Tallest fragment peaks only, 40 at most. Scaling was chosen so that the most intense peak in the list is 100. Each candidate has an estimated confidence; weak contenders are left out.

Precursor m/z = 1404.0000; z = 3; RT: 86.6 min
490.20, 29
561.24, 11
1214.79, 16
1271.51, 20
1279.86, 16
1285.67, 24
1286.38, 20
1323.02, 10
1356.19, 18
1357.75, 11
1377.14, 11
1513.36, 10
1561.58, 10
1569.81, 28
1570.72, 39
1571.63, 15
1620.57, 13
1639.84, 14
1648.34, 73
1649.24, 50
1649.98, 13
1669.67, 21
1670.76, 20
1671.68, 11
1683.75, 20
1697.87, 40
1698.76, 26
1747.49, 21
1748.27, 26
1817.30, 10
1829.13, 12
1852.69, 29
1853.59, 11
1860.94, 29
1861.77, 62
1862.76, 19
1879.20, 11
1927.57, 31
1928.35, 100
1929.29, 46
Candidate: GADIPTYVVGVNAQDYDHDVANIISNASC[+57.0215]TTNC[+57.0215]LAPFVK
Confidence: toss-up
Precursor neutral mass: 4208.978 Da
Annotated peaks: 490.20: y4; 561.24: y5; 1214.79: b23++; 1271.51: b24++; 1285.67: y35+++; 1323.02: y36+++; 1357.75: a14; 1569.81: y28++; 1669.67: y15; 1670.76: y15 13C; 1860.94: b35++; 1879.20: y34++; 1927.57: y35++

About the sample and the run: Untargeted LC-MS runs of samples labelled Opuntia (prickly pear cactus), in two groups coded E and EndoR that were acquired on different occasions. Proteins were digested with trypsin. Peptides were fragmented with CID. Fragment masses are of low resolution, good to about 0.5 m/z.